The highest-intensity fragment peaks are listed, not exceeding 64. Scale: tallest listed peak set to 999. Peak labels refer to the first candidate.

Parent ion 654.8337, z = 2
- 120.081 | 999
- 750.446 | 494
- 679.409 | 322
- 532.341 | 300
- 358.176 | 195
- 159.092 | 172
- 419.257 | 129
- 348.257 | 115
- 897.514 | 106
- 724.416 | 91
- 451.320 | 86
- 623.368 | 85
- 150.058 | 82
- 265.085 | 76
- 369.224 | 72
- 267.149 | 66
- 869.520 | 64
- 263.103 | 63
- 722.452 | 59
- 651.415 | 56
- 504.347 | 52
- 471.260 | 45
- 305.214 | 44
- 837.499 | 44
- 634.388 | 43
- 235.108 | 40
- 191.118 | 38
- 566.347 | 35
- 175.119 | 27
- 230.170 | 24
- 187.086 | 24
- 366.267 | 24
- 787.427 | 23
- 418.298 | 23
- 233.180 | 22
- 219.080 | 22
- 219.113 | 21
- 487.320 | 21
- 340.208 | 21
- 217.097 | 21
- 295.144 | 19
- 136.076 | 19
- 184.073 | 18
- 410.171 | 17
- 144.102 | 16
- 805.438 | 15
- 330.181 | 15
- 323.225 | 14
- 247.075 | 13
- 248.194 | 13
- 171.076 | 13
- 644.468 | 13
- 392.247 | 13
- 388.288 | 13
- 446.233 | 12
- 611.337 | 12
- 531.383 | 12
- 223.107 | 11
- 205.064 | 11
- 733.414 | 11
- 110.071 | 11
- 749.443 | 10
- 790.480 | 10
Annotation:
  120.081 F immonium
  150.058 y1
  191.118 internal FA-CO
  219.113 internal FA
  235.108 internal FD-CO
  247.075 y2-H2O
  263.103 internal FD
  265.085 y2
  267.149 internal FF-CO
  295.144 internal FF
  305.214 whole tag
  410.171 internal FFD
  419.257 b1
  504.347 a2
  532.341 b2
  651.415 a3
  679.409 b3
  722.452 a4
  733.414 b4-NH3
  750.446 b4
  869.520 a5
  897.514 b5
Sequences that fit:
1. [TMTpro]-NLFAFFDM (confidence 99%)
Elemental formula: C57[13C]7H90N10[15N]2O15S; Monoisotopic mass: 1307.6545 Da; Intensity explained: 67%; Bond coverage: 7 of 7; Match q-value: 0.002; Taxon: Rattus norvegicus; Precursor neutral mass: 1307.653 Da; Specificity: one end was not made by the enzyme

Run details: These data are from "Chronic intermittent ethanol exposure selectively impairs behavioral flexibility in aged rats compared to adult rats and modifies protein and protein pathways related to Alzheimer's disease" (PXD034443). The sample originates from Rattus norvegicus. The sample: material: hippocampus; time: aged (70 weeks old at start); tmt mix: ethanol gavage and water gavage rats; fraction: 19. Protease for the digest: trypsin. Spectra from Q Exactive HF.